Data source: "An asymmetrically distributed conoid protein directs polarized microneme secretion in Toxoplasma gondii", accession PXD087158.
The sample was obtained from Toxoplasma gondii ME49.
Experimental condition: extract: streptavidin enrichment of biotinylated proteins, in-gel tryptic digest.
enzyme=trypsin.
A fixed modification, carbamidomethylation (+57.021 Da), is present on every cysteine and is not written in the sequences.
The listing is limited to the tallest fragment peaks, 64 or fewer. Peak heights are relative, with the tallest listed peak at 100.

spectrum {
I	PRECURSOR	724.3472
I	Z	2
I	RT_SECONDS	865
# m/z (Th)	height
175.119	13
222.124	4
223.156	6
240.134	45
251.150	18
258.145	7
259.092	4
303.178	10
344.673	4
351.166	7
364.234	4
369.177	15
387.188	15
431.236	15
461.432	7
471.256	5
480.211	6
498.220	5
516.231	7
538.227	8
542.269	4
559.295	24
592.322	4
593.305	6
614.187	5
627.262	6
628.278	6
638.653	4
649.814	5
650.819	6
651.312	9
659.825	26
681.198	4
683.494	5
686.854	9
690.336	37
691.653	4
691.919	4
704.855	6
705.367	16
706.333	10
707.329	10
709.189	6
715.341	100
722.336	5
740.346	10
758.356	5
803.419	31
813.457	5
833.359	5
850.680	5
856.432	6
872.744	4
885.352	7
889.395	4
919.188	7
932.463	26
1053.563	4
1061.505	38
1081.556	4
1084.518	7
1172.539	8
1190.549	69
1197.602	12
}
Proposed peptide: EKEEELMQQQR [very high, 99%]
Mods: none
Elemental formula: C58H98N18O23S
Bond coverage: 10 of 10
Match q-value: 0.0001
Protein: Splicing factor Cactin (TGME49_244380, S8GPP8)
Location: 126-136
Measured neutral mass: 1446.680 Da
Order taken from the database: none
Assigned peaks: {"y1": 175.119, "y2": 303.178, "y3": 431.236, "y4": 559.295, "y5": 690.336, "y6": 803.419, "y7": 932.463, "y8": 1061.505, "y9": 1190.549, "y10^2+": 659.825, "b2": 258.145, "b3": 387.188, "b4": 516.231, "b6": 758.356, "b7": 889.395, "y4-17": 542.269, "y9-18": 1172.539, "y10-18^2+": 650.819, "y10-17^2+": 651.312, "b2-18": 240.134, "b3-18": 369.177, "b4-18": 498.220, "b5-18": 627.262, "b6-18": 740.346, "p-18^2+": 715.341, "internal-EE": 259.092}